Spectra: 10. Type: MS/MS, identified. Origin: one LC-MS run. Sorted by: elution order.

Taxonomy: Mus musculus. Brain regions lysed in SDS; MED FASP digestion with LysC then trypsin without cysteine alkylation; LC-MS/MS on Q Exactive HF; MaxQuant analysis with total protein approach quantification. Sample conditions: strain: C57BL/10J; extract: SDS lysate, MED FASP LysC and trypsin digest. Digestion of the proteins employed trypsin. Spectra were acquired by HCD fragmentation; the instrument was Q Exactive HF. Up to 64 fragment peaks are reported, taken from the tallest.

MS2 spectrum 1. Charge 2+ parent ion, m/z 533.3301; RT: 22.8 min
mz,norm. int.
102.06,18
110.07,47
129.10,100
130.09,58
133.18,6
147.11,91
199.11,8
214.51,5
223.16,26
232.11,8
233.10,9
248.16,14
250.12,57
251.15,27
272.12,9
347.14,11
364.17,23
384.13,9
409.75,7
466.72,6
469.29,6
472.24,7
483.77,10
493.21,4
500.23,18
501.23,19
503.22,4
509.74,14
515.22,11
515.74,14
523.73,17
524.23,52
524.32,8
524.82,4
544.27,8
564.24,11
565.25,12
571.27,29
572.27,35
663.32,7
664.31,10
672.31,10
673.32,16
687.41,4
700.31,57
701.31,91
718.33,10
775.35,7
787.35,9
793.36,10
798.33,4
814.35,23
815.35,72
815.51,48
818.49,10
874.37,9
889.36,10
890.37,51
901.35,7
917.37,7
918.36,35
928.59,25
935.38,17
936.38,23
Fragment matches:
- Imm-H, 110.07
- y1-H2O, 129.10
- y1-NH3, 130.09
- y1, 147.11
- a2, 223.16
- y2, 248.16
- b2, 251.15
- b8++, 409.75
- p-H2O++, 524.32
- p-NH3++, 524.82
- y8, 815.51
- b8, 818.49
- y9, 928.59
Best hit: HLGGRAIITK
Probability: 90%

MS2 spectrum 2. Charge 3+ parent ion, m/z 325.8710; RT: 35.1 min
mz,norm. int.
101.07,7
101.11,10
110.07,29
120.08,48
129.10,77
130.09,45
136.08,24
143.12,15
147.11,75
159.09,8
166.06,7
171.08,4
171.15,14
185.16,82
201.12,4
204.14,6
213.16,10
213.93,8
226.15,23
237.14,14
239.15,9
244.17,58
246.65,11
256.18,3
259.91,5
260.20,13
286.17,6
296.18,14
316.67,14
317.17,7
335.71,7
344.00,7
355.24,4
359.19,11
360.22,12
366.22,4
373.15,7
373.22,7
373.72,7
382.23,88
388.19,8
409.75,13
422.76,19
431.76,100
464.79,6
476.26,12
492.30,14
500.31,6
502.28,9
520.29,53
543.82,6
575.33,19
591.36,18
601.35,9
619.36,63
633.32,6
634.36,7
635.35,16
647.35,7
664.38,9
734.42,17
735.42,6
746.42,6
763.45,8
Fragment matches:
- Imm-K, 101.11
- y1-H2O, 129.10
- y1-NH3, 130.09
- Imm-Y, 136.08
- y1, 147.11
- a2, 185.16
- b2, 213.16
- b4-NH3++, 226.15
- y2, 244.17
- int. VR, 256.18
- int. VVR, 355.24
- y6-H2O++, 373.22
- y6++, 382.23
- y7-H2O++, 422.76
- y7++, 431.76
- int. VRYT, 520.29
- y5-NH3, 647.35
- y5, 664.38
- y6-NH3, 746.42
- y6, 763.45
Best hit: LVVRYTPK
Probability: 99%

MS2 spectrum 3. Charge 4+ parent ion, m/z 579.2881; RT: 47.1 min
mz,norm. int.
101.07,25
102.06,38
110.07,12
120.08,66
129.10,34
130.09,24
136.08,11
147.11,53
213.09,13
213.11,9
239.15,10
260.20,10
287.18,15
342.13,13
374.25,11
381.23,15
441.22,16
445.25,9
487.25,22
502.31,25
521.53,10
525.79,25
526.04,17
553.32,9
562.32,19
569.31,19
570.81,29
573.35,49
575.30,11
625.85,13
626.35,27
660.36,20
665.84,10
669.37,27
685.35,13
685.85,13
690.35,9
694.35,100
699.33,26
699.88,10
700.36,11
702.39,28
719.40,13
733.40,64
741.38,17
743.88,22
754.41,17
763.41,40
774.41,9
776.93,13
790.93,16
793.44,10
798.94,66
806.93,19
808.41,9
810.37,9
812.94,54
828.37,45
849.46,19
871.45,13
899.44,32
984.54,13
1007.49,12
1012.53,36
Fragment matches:
- Imm-Q, 101.07
- Imm-E, 102.06
- Imm-H, 110.07
- b2-H2O++, 120.08
- y1-H2O, 129.10
- y1-NH3, 130.09
- y1, 147.11
- b2-H2O, 239.15
- int. PDE, 342.13
- y3, 381.23
- b4, 487.25
- y11++, 665.84
- y12-H2O++, 685.35
- y12-H2O++ isotope, 685.85
- y12++, 694.35
- b6, 699.33
- y13++, 743.88
- y14++, 808.41
- b7-H2O, 810.37
- b7, 828.37
Best hit: KQETPDEVGSQRFSVNMPHK
Probability: 90%
Probably co-isolated: VDVRPATRQNLSQFEAQARK (4+, m/z 579.32): y3 374.25, y4 502.31, y5 573.35, y6 702.39, y7 849.46

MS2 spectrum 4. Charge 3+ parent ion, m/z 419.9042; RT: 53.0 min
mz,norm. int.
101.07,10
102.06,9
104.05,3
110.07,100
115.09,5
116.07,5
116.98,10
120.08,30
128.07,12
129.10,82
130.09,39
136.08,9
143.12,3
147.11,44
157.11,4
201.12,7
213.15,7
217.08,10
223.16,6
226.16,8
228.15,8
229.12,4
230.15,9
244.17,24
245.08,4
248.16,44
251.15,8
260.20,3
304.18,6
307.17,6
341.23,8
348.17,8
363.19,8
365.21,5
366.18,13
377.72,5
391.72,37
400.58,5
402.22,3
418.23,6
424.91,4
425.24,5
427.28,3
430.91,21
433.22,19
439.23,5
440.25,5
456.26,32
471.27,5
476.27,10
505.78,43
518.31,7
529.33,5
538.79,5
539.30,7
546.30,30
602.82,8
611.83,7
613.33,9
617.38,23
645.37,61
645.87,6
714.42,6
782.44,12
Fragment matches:
- Imm-E, 102.06
- Imm-H, 110.07
- y2-NH3++, 116.07
- Imm-F, 120.08
- y1-H2O, 129.10
- y1-NH3, 130.09
- y1, 147.11
- int. ID-CO, 201.12
- int. DT, 217.08
- int. HI-CO, 223.16
- int. ID, 229.12
- y2-H2O, 230.15
- y2, 248.16
- int. HI, 251.15
- b2, 304.18
- y5++, 307.17
- y3, 363.19
- int. HID, 366.18
- b6++, 391.72
- b3, 433.22
- y4, 476.27
- b8++, 505.78
- a4, 518.31
- b4, 546.30
- y5, 613.33
- a5, 617.38
- b5, 645.37
- b6, 782.44
Best hit: RFELVHIDTK
Probability: 99%

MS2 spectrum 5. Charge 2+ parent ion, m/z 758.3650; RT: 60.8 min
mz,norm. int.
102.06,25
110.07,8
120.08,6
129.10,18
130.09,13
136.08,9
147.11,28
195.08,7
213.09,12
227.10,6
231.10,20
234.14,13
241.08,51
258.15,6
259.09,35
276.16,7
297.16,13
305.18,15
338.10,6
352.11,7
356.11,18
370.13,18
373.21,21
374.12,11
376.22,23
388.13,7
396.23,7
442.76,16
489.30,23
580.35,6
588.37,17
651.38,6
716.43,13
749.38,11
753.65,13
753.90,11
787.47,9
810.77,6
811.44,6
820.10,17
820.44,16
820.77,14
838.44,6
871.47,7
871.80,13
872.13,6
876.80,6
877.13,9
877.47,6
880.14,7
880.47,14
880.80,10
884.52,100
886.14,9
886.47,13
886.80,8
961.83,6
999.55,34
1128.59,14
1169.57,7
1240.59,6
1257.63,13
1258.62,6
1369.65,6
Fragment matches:
- a1, 102.06
- y1-H2O, 129.10
- y1-NH3, 130.09
- y1, 147.11
- int. DP, 213.09
- a2, 231.10
- y2, 234.14
- b2-H2O, 241.08
- b2, 259.09
- int. PAQ, 297.16
- y3, 305.18
- int. EED-H2O, 356.11
- b3-H2O, 370.13
- int. EED, 374.12
- y4, 376.22
- b3, 388.13
- int. PAQV, 396.23
- y9++, 442.76
- y5, 489.30
- int. PAQVLA, 580.35
- y6, 588.37
- y7, 716.43
- y8, 787.47
- y9, 884.52
- y10, 999.55
- y11, 1128.59
- y12, 1257.63
- y13-NH3, 1369.65
Best hit: EEEEDPAQVLAASK
Probability: 99%

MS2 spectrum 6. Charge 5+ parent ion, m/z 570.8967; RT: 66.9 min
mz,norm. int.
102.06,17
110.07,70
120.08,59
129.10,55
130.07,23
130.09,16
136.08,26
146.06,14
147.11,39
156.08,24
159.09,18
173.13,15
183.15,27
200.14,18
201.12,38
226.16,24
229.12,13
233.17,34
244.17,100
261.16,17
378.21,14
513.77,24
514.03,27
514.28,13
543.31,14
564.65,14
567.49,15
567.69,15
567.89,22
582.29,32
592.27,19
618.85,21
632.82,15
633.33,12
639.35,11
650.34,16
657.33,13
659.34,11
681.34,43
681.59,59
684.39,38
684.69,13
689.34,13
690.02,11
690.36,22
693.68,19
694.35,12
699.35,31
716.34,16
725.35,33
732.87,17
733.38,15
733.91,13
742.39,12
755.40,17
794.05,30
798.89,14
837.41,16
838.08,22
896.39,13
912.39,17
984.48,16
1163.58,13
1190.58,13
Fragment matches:
- Imm-E, 102.06
- Imm-H, 110.07
- Imm-F, 120.08
- y1-H2O, 129.10
- y1-NH3, 130.09
- Imm-Y, 136.08
- y1, 147.11
- Imm-W, 159.09
- b2, 226.16
- y2, 244.17
- y6++, 378.21
- p-NH3^5, 567.49
- p-NH3^5 isotope, 567.69
- b17+++, 650.34
- y11++, 659.34
- b18+++, 699.35
- y12++, 732.87
- y6, 755.40
- y21+++, 838.08
Best hit: KPIYQRTAAYGHFGRDSFPWEVPK
Probability: 90%

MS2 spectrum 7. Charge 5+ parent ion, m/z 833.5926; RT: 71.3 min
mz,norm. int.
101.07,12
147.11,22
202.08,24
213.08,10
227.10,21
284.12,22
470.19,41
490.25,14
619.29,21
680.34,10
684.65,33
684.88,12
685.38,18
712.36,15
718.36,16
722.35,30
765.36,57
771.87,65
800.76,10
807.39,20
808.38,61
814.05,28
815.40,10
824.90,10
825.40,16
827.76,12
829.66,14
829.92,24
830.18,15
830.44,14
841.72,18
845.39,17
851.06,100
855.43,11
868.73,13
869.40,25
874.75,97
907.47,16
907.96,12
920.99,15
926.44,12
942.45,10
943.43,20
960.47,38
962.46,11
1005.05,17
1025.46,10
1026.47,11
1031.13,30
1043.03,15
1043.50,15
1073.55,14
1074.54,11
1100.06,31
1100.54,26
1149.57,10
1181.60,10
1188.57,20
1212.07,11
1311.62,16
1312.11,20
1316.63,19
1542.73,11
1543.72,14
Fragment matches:
- Imm-Q, 101.07
- y1, 147.11
- int. PE, 227.10
- int. PEG, 284.12
- int. PEGAD, 470.19
- y4, 490.25
- y5, 619.29
- b18+++, 684.65
- y6, 718.36
- b19+++, 722.35
- b20+++, 765.36
- y14++, 771.87
- b14++, 807.39
- b21+++, 808.38
- b7-NH3, 825.40
- p-NH3^5, 830.18
- b22+++, 851.06
- b23+++, 874.75
- b16++, 926.44
- y8-H2O, 942.45
- y8-NH3, 943.43
- y8, 960.47
- y28+++, 1025.46
- b18++, 1026.47
- b28+++, 1031.13
- y9, 1073.55
- y10, 1188.57
- b21++, 1212.07
- b23++, 1311.62
- y12, 1316.63
- y14, 1542.73
Best hit: ERSPSERTFPPEAETHAELEEQAPEGADIQNVEDEVK
Probability: 90%

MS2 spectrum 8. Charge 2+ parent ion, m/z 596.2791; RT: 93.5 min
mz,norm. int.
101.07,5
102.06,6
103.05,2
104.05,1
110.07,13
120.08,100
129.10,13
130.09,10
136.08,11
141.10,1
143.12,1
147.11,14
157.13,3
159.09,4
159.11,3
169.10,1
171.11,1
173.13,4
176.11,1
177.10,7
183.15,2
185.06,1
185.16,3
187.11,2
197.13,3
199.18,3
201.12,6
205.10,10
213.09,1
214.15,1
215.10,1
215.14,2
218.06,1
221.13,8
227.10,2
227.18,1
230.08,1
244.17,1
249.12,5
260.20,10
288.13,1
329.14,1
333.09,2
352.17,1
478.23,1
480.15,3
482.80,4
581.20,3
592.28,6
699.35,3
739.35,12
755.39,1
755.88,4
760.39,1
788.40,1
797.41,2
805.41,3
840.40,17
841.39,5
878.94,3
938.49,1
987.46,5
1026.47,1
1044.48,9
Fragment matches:
- Imm-F, 120.08
- y1-H2O, 129.10
- y1-NH3, 130.09
- y1, 147.11
- a2, 177.10
- b2, 205.10
- int. NC, 218.06
- int. FT-CO, 221.13
- int. FT, 249.12
- y2, 260.20
- int. NCD, 333.09
- b3, 352.17
- y4, 478.23
- int. FNCD, 480.15
- y5, 592.28
- y6, 739.35
- y7, 840.40
- y8, 987.46
- y9-H2O, 1026.47
- y9, 1044.48
Best hit: FGFTFNCDIK
Probability: 99%

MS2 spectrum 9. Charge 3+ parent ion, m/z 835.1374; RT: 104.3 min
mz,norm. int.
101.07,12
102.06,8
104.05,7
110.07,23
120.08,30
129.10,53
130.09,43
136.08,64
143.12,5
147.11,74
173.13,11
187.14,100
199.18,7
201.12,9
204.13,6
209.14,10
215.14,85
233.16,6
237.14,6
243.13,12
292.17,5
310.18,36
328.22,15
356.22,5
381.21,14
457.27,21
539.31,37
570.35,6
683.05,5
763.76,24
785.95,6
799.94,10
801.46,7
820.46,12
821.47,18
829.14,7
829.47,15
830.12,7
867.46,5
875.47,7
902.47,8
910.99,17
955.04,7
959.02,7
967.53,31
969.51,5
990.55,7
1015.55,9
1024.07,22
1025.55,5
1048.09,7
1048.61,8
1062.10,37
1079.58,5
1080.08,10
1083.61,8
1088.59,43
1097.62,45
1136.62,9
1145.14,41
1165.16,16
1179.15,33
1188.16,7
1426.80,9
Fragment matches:
- Imm-E, 102.06
- y1-H2O, 129.10
- y1-NH3, 130.09
- Imm-Y, 136.08
- y1, 147.11
- a2, 187.14
- b2, 215.14
- int. IE, 243.13
- y2-H2O, 292.17
- y2, 310.18
- b3, 328.22
- int. LIE, 356.22
- y3, 381.21
- b4, 457.27
- y9++, 539.31
- b5, 570.35
- y20+++, 763.76
- y21+++, 801.46
- p-H2O+++, 829.14
- p-NH3+++, 829.47
- y15++, 875.47
- y16-NH3++, 902.47
- y16++, 910.99
- y17-NH3++, 959.02
- y17++, 967.53
- y18-NH3++, 1015.55
- y18++, 1024.07
- b19++, 1062.10
- y19-H2O++, 1079.58
- y19-NH3++, 1080.08
- y19++, 1088.59
- b20++, 1097.62
- y20-NH3++, 1136.62
- y20++, 1145.14
- b21++, 1179.15
- b13, 1426.80
Best hit: TLIEILATRTNAEIRAINEAYK
Probability: 90%

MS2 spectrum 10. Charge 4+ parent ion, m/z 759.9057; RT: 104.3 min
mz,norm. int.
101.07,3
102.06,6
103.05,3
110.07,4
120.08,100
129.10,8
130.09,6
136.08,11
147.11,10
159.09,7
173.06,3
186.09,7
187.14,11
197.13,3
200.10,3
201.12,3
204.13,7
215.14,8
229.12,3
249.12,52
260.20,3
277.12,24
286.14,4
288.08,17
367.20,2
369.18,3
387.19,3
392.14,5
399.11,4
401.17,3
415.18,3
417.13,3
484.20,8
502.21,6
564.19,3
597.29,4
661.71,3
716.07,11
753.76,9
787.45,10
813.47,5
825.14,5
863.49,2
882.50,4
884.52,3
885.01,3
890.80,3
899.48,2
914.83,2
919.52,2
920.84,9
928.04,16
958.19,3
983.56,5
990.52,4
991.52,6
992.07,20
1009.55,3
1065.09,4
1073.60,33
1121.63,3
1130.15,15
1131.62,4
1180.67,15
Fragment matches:
- Imm-Q, 101.07
- Imm-E, 102.06
- Imm-H, 110.07
- Imm-F, 120.08
- y1-H2O, 129.10
- y1-NH3, 130.09
- Imm-Y, 136.08
- y1, 147.11
- int. DG, 173.06
- int. LT-CO, 187.14
- int. LT-H2O, 197.13
- int. SL, 201.12
- y2, 204.13
- int. LT, 215.14
- int. DL, 229.12
- a2, 249.12
- b2, 277.12
- int. GDL, 286.14
- int. DGD, 288.08
- y3, 367.20
- int. GDLT, 387.19
- b3, 392.14
- int. DGDL, 401.17
- int. EDGD, 417.13
- b5, 564.19
- y18+++, 661.71
- y19+++, 716.07
- y20+++, 753.76
- y21+++, 787.45
- y22+++, 825.14
- y23+++, 863.49
- y24+++, 882.50
- y16++, 884.52
- b24+++, 890.80
- y17-NH3++, 919.52
- y25+++, 920.84
- y17++, 928.04
- y18-NH3++, 983.56
- y18++, 992.07
- y19-NH3++, 1065.09
- y19++, 1073.60
- y20-NH3++, 1121.63
- y20++, 1130.15
- y21++, 1180.67
Best hit: FEDGDLTLYQSNAILRHLGRSLGLYGK
Probability: 99%